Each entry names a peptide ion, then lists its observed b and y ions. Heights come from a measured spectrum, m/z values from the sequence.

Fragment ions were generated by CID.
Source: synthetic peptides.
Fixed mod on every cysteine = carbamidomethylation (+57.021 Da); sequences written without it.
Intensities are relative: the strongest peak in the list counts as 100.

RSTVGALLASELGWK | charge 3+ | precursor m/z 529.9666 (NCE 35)
167.0997 1 [y2++] / 173.0977 1 [b3++] /
244.1404 1 [b2] / 251.1426 1 [b5++] /
252.1525 1 [y4++] / 316.6738 1 [y5++] /
333.1921 28 [y2] / 343.2032 26 [b7++] /
345.1881 2 [b3] / 360.1898 3 [y6++] /
390.2136 33 [y3] / 395.7083 12 [y7++] /
399.7452 100 [b8++] / 435.2638 94 [b9++] /
444.2565 5 [b4] / 452.2504 21 [y8++] /
478.7798 30 [b10++] / 501.2780 6 [b5] /
503.2976 23 [y4] / 508.7924 8 [y9++] /
543.3011 7 [b11++] / 572.3151 17 [b6] /
599.8431 46 [b12++] / 628.3539 43 [b13++] /
632.3402 20 [y5] / 672.8797 2 [y13++] /
685.3992 54 [b7] / 716.3958 1 [y14++] /
719.3723 58 [y6] / 721.3936 46 [b14++] /
790.4094 55 [y7] / 798.4832 14 [b8] /
869.5203 3 [b9] / 903.4935 10 [y8] /
1016.5775 1 [y9] / 1085.5950 1 [b11] /
1255.7004 1 [b13]

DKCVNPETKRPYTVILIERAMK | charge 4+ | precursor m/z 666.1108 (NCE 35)
212.1162 1 [y5+++] / 244.1292 9 [b2] /
249.8109 1 [y6+++] / 252.1178 1 [b4++] /
253.1494 4 [y4++] / 278.1533 5 [y2] /
287.5056 1 [y7+++] / 309.1392 1 [b5++] /
325.2003 3 [y8+++] / 349.1904 3 [y3] /
358.1746 3 [b9+++] / 358.2231 3 [y9+++] /
374.2127 11 [y6++] / 404.1598 13 [b3] /
410.2083 2 [b10+++] / 422.1869 4 [b7++] /
430.7548 8 [y7++] / 442.5592 3 [b11+++] /
446.2601 3 [y11+++] / 487.2968 13 [y8++] /
503.2282 11 [b4] / 505.2915 12 [y4] /
536.7582 12 [b9++] / 536.8310 12 [y9++] /
563.6190 12 [b14+++] / 573.3430 14 [y14+++] /
587.3549 10 [y10++] / 601.3137 35 [b15+++] /
607.0256 33 [y15+++] / 614.8088 13 [b10++] /
617.2712 21 [b5] / 634.3341 64 [y5] /
639.0084 37 [b16+++] / 663.3351 1 [b11++] /
676.7031 8 [b17+++] / 682.3907 51 [y17+++] /
717.4129 15 [y12++] / 719.7173 8 [b18+++] /
720.4050 51 [y18+++] / 747.4182 59 [y6] /
753.4279 92 [y19+++] / 771.7510 16 [b19+++] /
795.3907 41 [b13++] / 795.4300 41 [b20+++] /
795.4634 41 [y13++] / 839.1102 100 [b21+++] /
843.3665 19 [b7] / 844.9249 88 [b14++] /
849.4697 17 [y21+++] / 859.5109 4 [y14++] /
860.5023 57 [y7] / 901.4669 59 [b15++] /
910.0347 7 [y15++] / 944.4142 5 [b8] /
958.0089 14 [b16++] / 973.5863 12 [y8] /
974.5560 7 [y16++] / 1014.5510 3 [b17++] /
1023.0825 21 [y17++] / 1072.5092 11 [b9] /
1072.6547 11 [y9] / 1079.0723 10 [b18++] /
1080.1039 14 [y18++] / 1129.6381 2 [y19++] /
1173.7024 1 [y10] / 1192.6414 1 [b20++] /
1228.6102 1 [b10] / 1325.6631 1 [b11] /
1336.7657 1 [y11] / 1433.8185 1 [y12] /
1488.7263 1 [b12]

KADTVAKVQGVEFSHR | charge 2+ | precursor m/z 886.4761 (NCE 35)
312.1779 3 [y2] / 315.1663 6 [b3] /
399.2099 8 [y3] / 407.2451 1 [b8++] /
416.2140 2 [b4] / 471.2744 3 [b9++] /
480.2383 3 [y8++] / 515.2824 13 [b5] /
546.2783 29 [y4] / 549.3193 1 [b11++] /
586.3195 15 [b6] / 593.8200 4 [y10++] /
629.3386 6 [y11++] / 675.3209 25 [y5] /
678.8727 2 [y12++] / 687.3748 1 [b13++] /
714.4145 30 [b7] / 729.3966 18 [y13++] /
774.3893 8 [y6] / 786.9101 30 [y14++] /
799.4203 4 [b15++] / 813.4828 36 [b8] /
822.4286 26 [y15++] / 831.4108 63 [y7] /
941.5414 33 [b9] / 959.4694 70 [y8] /
998.5629 6 [b10] / 1058.5377 100 [y9] /
1097.6313 14 [b11] / 1186.6327 51 [y10] /
1226.6740 15 [b12] / 1257.6698 59 [y11] /
1356.7383 12 [y12] / 1373.7423 6 [b13] /
1457.7859 12 [y13] / 1460.7744 4 [b14] /
1572.8129 2 [y14] / 1597.8333 9 [b15] /
1643.8500 1 [y15]

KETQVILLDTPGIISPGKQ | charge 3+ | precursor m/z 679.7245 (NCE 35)
215.1264 1 [y4++] / 244.1292 2 [b4++] /
258.1448 1 [b2] / 275.1714 2 [y2] /
315.1845 1 [y6++] / 332.1928 1 [y3] /
350.2054 1 [b6++] / 359.1925 1 [b3] /
400.2372 1 [y8++] / 406.7475 4 [b7++] /
429.2456 38 [y4] / 448.7636 14 [y9++] /
463.2895 7 [b8++] / 487.2511 2 [b4] /
499.2875 17 [y10++] / 516.2776 45 [y5] /
520.8030 7 [b9++] / 556.8010 4 [y11++] /
571.3268 27 [b10++] / 586.3195 9 [b5] /
613.3430 15 [y12++] / 619.8531 5 [b11++] /
629.3617 19 [y6] / 648.3639 7 [b12++] /
669.8850 14 [y13++] / 699.4036 11 [b6] /
704.9059 19 [b13++] / 726.4271 3 [y14++] /
742.4457 5 [y7] / 761.4480 100 [b14++] /
775.9612 3 [y15++] / 799.4672 8 [y8] /
804.9640 98 [b15++] / 812.4876 14 [b7] /
853.4904 7 [b16++] / 882.0011 7 [b17++] /
890.5144 4 [y17++] / 896.5200 19 [y9] /
925.5717 6 [b8] / 946.0486 85 [b18++] /
997.5677 4 [y10] / 1040.5986 4 [b9] /
1112.5946 5 [y11] / 1141.6464 11 [b10] /
1225.6787 1 [y12] / 1238.6991 1 [b11] /
1295.7206 1 [b12] / 1338.7627 1 [y13] /
1408.8046 1 [b13] / 1451.8468 1 [y14] /
1521.8887 1 [b14] / 1608.9207 1 [b15]

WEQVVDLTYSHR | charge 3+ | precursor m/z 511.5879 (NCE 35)
175.1190 3 [y1] / 200.1086 1 [y3++] /
281.6403 4 [y4++] / 312.1779 4 [y2] /
316.1292 16 [b2] / 332.1641 7 [y5++] /
388.7061 35 [y6++] / 399.2099 19 [y3] /
444.1878 10 [b3] / 446.2196 6 [y7++] /
495.7538 12 [y8++] / 543.2562 4 [b4] /
545.2880 30 [y9++] / 562.2732 26 [y4] /
609.3173 100 [y10++] / 642.3246 3 [b5] /
663.3209 14 [y5] / 673.8386 48 [y11++] /
679.8224 2 [b11++] / 757.3515 8 [b6] /
776.4050 3 [y6] / 870.4356 3 [b7] /
891.4319 4 [y7] / 971.4833 1 [b8] /
990.5003 2 [y8] / 1134.5466 1 [b9]

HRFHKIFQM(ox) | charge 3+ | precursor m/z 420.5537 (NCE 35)
147.5873 2 [b2++] / 166.0532 35 [y1] /
221.1215 1 [b3++] / 289.6509 10 [b4++] /
294.1118 9 [y2] / 294.1673 9 [b2] /
341.6833 3 [y5++] / 353.6984 20 [b5++] /
410.2127 19 [y6++] / 410.2405 19 [b6++] /
441.1802 5 [y3] / 441.2357 5 [b3] /
483.7469 29 [y7++] / 483.7747 29 [b7++] /
547.8040 100 [b8++] / 554.2643 3 [y4] /
561.7975 7 [y8++] / 578.2946 12 [b4] /
682.3593 4 [y5] / 706.3896 1 [b5] /
819.4182 2 [y6] / 819.4736 2 [b6] /
966.4866 1 [y7] / 966.5421 1 [b7]